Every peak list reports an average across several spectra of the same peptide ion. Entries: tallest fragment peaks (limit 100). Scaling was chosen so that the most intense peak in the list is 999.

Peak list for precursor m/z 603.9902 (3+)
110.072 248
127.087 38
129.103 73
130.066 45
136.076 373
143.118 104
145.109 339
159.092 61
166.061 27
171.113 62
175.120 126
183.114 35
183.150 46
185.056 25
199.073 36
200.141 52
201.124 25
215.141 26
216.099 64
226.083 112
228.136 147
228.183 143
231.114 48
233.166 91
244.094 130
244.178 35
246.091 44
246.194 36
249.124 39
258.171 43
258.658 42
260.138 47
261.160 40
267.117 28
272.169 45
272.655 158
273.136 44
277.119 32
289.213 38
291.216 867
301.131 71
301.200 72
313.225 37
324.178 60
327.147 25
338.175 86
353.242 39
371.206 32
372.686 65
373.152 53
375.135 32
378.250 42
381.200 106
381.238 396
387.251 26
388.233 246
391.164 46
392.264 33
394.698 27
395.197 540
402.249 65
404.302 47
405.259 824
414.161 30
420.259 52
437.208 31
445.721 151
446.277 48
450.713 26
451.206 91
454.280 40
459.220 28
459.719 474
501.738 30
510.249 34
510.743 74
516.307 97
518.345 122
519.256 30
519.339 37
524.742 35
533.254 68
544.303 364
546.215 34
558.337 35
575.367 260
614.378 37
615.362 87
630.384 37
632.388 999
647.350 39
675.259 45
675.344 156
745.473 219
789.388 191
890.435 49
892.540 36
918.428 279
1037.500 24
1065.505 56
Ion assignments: 291.22 = y1+ +K[+144.1021], 405.26 = y2+ +N, 518.35 = y3+ +I, 575.37 = y4+ +G, 632.39 = y5+ +G, 745.47 = y6+ +L, 892.54 = y7+ +F, 244.18 = b1+ +[+144.1021]-V, 381.24 = b2+ +H, 544.30 = b3+ +Y, 272.66 = b3++, 675.34 = b4+ +M, 338.18 = b4++, 789.39 = b5+ +N, 395.20 = b5++, 918.43 = b6+ +E, 459.72 = b6++, 1065.51 = b7+ +F, 533.25 = b7++, 387.25 = y2-H2O+, 388.23 = y2-NH3+, 558.34 = y4-NH3+, 615.36 = y5-NH3+, 450.71 = b6-H2O++, 451.21 = b6-NH3++, 524.74 = b7-NH3++, 353.24 = a2+, 516.31 = a3+, 647.35 = a4+, 890.44 = a6+, 1037.50 = a7+, 143.12 = internal LG-CO, 171.11 = internal LG, 200.14 = internal IN-CO, 216.10 = internal NE-CO, 226.08 = internal NE-H2O, 228.14 = internal IN, 233.17 = internal FL-CO, 244.09 = internal NE, 246.09 = internal MN, 249.12 = internal EF-CO, 261.16 = internal FL, 273.14 = internal HY-CO, 277.12 = internal EF, 301.13 = internal HY, 373.15 = internal NEF-H2O, 375.14 = internal MNE, 391.16 = internal NEF, 546.22 = internal HYMN, 110.07 = immonium H, 136.08 = immonium Y, 145.11 = whole tag
Best candidate: [+144.1021]-VHYMNEFLGGINK[+144.1021] (0.99)
Formula: C77[13C]6H128N20[15N]2O21S; Intensity explained: 79%; Bond coverage: 12 of 12; Order not fixed by the main ion series: none

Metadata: Sample origin: Plasmodium falciparum. Tandem mass spectra were obtained by HCD.